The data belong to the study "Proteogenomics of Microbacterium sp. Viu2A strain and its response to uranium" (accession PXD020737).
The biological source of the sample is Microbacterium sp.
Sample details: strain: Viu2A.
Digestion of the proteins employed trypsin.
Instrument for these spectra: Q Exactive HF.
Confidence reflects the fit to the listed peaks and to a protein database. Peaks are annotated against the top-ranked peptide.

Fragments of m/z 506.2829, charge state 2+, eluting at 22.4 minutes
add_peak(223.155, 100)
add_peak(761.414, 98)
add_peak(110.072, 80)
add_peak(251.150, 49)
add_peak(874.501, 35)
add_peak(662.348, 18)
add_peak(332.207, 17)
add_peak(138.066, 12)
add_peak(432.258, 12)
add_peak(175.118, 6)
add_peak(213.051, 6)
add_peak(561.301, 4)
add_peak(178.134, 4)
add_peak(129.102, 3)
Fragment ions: 110.07 is immonium H, 175.12 is y1, 223.16 is a2, 251.15 is b2, 332.21 is b3-H2O, 432.26 is y4, 561.30 is y5, 662.35 is y6, 761.41 is y7, 874.50 is y8
Candidates, best first:
* HIVTEAVSR: 99%
Mods: none; Elemental formula: C43H74N14O14; Precursor error: +0.3 ppm; Measured neutral mass: 1010.551 Da; Residues the ladder does not order: A6-S8